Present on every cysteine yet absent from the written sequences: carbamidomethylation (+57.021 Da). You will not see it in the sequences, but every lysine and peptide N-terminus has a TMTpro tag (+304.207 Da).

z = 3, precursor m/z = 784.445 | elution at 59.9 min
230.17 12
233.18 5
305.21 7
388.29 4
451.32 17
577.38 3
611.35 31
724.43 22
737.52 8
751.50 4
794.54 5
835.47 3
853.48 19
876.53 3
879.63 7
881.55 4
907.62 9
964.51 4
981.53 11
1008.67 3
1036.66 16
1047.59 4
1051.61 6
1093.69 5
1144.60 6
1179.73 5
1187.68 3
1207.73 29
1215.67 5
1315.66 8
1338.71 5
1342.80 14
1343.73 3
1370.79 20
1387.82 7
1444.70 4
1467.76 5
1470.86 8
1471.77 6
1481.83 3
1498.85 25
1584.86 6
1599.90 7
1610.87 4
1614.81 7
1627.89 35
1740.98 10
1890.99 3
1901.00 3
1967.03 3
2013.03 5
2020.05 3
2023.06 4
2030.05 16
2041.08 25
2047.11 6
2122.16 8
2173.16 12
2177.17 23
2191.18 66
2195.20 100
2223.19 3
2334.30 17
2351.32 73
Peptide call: KGIEGNYQELCK
Chance of being right: 0.99
Share of listed intensity explained: 53%; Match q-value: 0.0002; Taxon: Rattus norvegicus; Neutral mass: 2350.313 Da; Residues the ladder does not order: none
Assignments: 305.21 [whole tag], 451.32 [y1], 611.35 [y2], 724.43 [y3], 737.52 [b1], 794.54 [b2], 835.47 [y4-H2O], 853.48 [y4], 879.63 [a3], 907.62 [b3], 964.51 [y5-NH3], 981.53 [y5], 1008.67 [a4], 1036.66 [b4], 1093.69 [b5], 1144.60 [y6], 1179.73 [a6], 1207.73 [b6], 1315.66 [y8], 1342.80 [a7], 1370.79 [b7], 1444.70 [y9], 1470.86 [a8], 1481.83 [b8-NH3], 1498.85 [b8], 1599.90 [a9], 1610.87 [b9-NH3], 1614.81 [y11], 1627.89 [b9], 1740.98 [b10], 1901.00 [b11], 2351.32 [p]

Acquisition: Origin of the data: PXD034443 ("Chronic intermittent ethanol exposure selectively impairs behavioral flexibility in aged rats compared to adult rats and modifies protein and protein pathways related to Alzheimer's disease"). The sample was obtained from Rattus norvegicus. Enzyme: trypsin. The measurements were made on Q Exactive HF.